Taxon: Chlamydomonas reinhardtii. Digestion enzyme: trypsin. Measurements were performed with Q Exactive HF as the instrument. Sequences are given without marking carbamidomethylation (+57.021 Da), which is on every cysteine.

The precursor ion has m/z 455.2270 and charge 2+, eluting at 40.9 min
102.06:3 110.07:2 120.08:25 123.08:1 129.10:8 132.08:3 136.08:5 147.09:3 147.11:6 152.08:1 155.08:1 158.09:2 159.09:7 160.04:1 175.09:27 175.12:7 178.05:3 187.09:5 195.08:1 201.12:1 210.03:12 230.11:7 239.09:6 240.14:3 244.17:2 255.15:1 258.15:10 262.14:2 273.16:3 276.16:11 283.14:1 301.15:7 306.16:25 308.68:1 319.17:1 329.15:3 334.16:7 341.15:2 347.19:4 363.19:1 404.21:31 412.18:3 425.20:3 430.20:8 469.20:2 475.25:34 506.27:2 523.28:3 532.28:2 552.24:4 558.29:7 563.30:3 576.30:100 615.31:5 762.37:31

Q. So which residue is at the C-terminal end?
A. That is lysine (K).

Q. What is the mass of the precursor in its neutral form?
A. 908.439 Da, which is the difference m/z − 1.00728 multiplied by 2.

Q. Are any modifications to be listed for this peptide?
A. No, none to report.

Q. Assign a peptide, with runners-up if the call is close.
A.
1. FWTAGAEK (almost certain)

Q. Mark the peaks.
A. immonium F at 120.08, y1-H2O+ at 129.10, y1+ at 147.11, immonium W at 159.09, int. TAG at 230.11, y2-H2O+ at 258.15, y2+ at 276.16, int. TAGA at 301.15, a2+ at 306.16, int. AGAE at 329.15, b2+ at 334.16, y3+ at 347.19, y4+ at 404.21, y5+ at 475.25, y6-H2O+ at 558.29, y6+ at 576.30, y7+ at 762.37

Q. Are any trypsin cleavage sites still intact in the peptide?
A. Zero.

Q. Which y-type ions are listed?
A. y1, y2, y3, y4, y5, y6 and y7.

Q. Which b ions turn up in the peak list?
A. b2.